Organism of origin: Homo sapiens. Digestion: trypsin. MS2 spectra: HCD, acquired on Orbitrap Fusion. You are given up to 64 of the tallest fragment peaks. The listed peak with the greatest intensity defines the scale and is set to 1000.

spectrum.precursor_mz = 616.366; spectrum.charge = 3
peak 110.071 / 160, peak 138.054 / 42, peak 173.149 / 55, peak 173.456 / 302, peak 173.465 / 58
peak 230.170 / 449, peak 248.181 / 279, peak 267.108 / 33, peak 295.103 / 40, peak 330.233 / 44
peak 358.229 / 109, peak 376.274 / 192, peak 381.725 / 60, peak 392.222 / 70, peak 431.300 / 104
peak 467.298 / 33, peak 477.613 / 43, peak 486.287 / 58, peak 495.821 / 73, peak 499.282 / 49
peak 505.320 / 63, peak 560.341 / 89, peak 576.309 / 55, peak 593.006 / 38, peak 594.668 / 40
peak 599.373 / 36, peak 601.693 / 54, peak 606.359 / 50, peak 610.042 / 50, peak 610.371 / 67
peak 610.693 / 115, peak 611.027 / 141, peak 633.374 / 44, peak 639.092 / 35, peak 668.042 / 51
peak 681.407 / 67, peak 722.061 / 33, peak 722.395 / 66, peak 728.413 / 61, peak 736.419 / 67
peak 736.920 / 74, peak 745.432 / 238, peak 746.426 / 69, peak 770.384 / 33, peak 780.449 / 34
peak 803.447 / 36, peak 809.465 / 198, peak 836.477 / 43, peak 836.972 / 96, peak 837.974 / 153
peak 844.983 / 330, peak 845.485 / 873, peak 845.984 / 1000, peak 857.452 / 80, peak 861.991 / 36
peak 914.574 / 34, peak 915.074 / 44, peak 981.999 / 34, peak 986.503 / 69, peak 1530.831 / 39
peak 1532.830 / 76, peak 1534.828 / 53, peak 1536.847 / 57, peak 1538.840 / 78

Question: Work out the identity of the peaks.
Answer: 230.170 -> intact tag | 330.233 -> a_1 | 358.229 -> b_1 | 376.274 -> y_1 | 431.300 -> y_3++ | 486.287 -> b_2 | 495.821 -> y_4++ | 560.341 -> y_5++ | 599.373 -> b_3 | 610.371 -> prec-H2O+++ | 610.693 -> prec-NH3+++ | 611.027 -> prec-NH3+++ isotope | 681.407 -> y_7++ | 728.413 -> b_4 | 736.419 -> b_8++ | 736.920 -> y_8-NH3++ | 745.432 -> y_8++ | 857.452 -> b_5 | 986.503 -> b_6

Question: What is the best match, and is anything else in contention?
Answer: {"(tmt)-QQLEEEQK(tmt)K(tmt)": "very high"}

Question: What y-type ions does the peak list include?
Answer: y1, y3, y4, y5, y7 and y8.

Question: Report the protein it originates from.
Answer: Ceramide kinase (CERK, Q8TCT0), residues 359 to 367.